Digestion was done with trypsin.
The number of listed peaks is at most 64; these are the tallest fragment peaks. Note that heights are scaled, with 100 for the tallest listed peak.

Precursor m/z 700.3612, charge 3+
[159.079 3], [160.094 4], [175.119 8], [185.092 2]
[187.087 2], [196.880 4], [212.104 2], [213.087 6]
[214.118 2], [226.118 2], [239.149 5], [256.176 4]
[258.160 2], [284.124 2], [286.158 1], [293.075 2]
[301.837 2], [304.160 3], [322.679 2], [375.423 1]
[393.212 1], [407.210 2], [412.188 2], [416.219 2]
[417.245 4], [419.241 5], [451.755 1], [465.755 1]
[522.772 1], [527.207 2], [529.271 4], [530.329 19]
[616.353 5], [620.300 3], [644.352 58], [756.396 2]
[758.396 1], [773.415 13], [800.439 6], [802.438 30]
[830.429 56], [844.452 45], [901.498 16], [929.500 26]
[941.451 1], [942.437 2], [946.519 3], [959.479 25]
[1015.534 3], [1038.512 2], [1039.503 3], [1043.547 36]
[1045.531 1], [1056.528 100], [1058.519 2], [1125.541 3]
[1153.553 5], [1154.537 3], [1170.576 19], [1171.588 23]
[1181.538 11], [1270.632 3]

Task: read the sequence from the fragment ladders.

The precursor at m/z 700.3612 with charge 3+ has a neutral mass of 2098.062 Da.

y ladder from the C-terminus, baseline water + proton = 19.018:
y1 175.119: +156.101 = R
y2 304.160: +129.041 = E
y3 417.245: +113.085 = L/I
y4 530.329: +113.084 = L/I
y6 773.415: +243.086 = a gap that fits D + Q, or E + N, or G + W (order open)
y7 844.452: +71.037 = A
y8 959.479: +115.027 = D
y9 1056.528: +97.049 = P
y10 1170.576: +114.048 = N
Gap between the last y ion and the whole peptide (MH+): 928.49 = an unassigned stretch

b series, reading in from the N-terminus, initial value a proton (1.007):
b2 256.176: +255.169 = a gap that fits R + V (order open)
b3 419.241: +163.065 = Y
b5 644.352: +225.111 = a gap that fits P + Q (order open)
b6 830.429: +186.077 = W
b7 929.500: +99.071 = V
b8 1043.547: +114.047 = N

Result: <255.169>Y<225.111>WVNPDA<243.086>LLER, incomplete where a mass is shown. L is written for L/I.

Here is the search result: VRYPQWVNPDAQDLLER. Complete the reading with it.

- VR: calculated 255.170, observed 255.169
- PQ: calculated 225.111, observed 225.111
- QD: calculated 243.086, observed 243.086
Calculated mass 2098.060 Da; observed 2098.062 Da.

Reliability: 0.99
Ions assigned: 1056.528 [y9], 644.352 [b5], 830.429 [b6], 844.452 [y7], 1043.547 [b8], 802.438 [a6], 929.500 [b7], 959.479 [y8], 1171.588 [y10 iso1], 1170.576 [y10], 530.329 [y4], 901.498 [a7], 773.415 [y6], 175.119 [y1], 213.087 [int. PD], 239.149 [b2-NH3], 1153.553 [y10-NH3], 616.353 [a5], 419.241 [b3], 417.245 [y3], 256.176 [b2], 1039.503 [y9-NH3], 304.160 [y2], 214.118 [int. VN], 284.124 [int. PDA], 1038.512 [y9-H2O], 322.679 [b5++], 407.210 [b6-NH3++], 212.104 [int. NP], 226.118 [int. PQ], 527.207 [int. PDAQD], 185.092 [int. PD-CO], 756.396 [y6-NH3]